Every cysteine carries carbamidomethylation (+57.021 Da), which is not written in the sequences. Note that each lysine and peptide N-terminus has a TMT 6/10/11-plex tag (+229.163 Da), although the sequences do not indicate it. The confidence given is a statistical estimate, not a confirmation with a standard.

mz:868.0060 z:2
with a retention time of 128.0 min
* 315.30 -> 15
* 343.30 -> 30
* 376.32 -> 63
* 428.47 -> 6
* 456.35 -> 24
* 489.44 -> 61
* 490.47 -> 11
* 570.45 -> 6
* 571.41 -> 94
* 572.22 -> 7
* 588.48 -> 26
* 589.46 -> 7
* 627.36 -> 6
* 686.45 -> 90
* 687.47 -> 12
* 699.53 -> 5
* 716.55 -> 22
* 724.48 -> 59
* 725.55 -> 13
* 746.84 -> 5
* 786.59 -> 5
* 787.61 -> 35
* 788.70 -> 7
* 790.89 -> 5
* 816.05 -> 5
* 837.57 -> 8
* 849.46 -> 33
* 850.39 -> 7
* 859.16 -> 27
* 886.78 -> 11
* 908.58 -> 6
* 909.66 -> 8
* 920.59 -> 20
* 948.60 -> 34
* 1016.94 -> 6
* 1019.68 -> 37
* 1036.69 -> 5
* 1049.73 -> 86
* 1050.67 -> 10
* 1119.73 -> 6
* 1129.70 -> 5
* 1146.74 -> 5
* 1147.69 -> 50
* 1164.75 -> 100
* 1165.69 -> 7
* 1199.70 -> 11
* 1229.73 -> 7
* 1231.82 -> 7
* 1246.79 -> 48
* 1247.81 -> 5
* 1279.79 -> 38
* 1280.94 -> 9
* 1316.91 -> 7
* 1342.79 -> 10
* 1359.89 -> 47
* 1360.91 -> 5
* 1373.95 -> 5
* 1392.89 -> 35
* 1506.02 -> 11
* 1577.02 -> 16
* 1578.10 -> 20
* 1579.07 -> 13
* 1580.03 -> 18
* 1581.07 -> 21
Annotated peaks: y1 376.32, y2 489.44, y3 588.48, y4 716.55, y5 787.61, y6 886.78, y7 1049.73, y8 1164.75, y9 1279.79, y10 1392.89, b1 343.30, b2 456.35, b3 571.41, b4 686.45, b5 849.46, b6 948.60, b7 1019.68, b8 1147.69, b9 1246.79, b10 1359.89, y3-H2O 570.45, y4-NH3 699.53, y8-H2O 1146.74, b8-H2O 1129.70, b9-NH3 1229.73, b10-NH3 1342.79, a1 315.30, a2 428.47, a6 920.59, a8 1119.73, precursor-H2O^2+ 859.16, y2 iso1 490.47, b3 iso1 572.22, y3 iso1 589.46, b4 iso1 687.47, y5 iso1 788.70, b5 iso1 850.39, y7 iso1 1050.67, y8 iso1 1165.69, b9 iso1 1247.81, y9 iso1 1280.94, b10 iso1 1360.91
Leading candidate: LIDDM[Dioxidation]VAQVLK
How sure: 0.90
Could also be: -
PTMs: dioxidation on M5; Elemental formula: C71[13C]8H137N15[15N]2O23S; Precursor error: -1.6 ppm; Bond coverage: 10 of 10; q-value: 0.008; Source protein: Isocitrate dehydrogenase [NADP], mitochondrial (Idh2, P54071); Residues: 289-299; Taxon: Mus musculus; Order taken from the database: none

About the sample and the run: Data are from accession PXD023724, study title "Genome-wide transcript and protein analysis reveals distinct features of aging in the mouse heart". Sample: Mus musculus. Experimental condition: strain: Diversity Outbred; material: heart; mixed in run: 10 mice of ages 6, 12 and 18 months, both sexes. The proteins were cleaved with trypsin. Instrument used: Orbitrap Fusion. Fragmentation used: CID. Fragment tolerance: 0.5 m/z.